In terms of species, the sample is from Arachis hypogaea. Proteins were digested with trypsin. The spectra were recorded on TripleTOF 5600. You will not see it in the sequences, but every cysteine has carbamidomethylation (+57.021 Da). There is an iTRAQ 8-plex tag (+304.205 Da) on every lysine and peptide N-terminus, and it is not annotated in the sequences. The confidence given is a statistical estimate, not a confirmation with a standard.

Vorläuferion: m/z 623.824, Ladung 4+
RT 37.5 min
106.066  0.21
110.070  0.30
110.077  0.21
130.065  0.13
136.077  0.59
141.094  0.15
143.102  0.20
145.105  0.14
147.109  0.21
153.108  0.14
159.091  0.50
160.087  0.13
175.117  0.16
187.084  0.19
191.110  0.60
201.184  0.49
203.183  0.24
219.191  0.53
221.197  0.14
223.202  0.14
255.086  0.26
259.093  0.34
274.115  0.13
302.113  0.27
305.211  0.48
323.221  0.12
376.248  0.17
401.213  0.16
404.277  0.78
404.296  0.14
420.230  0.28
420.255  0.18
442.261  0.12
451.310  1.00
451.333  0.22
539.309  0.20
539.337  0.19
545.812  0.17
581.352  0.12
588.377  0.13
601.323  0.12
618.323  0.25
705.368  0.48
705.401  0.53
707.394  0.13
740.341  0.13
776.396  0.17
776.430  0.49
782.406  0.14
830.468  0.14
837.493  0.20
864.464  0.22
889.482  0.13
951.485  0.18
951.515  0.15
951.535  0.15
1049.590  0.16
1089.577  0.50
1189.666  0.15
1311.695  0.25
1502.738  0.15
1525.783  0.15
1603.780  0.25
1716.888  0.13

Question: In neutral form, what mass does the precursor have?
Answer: Result 2491.267 Da; calc: (m/z − 1.00728) × 4.

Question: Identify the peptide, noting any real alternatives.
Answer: VWDALTGDELHSFEHK
Probability correct: 0.99
Also possible: none in contention

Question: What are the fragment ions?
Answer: imm H 110.070, imm W 159.091, tag ion 305.211, b1 404.277, y1 451.310, y2 588.377, y7^2 601.323, b3 705.401, b4 776.430, y5 951.515, y10 1502.738, y11 1603.780, y12 1716.888

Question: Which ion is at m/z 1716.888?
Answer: The peak at m/z 1716.888 is y12: the last 12 residues (LTGDELHSFEHK), charge 1+.

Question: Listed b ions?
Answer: b1, b3 and b4.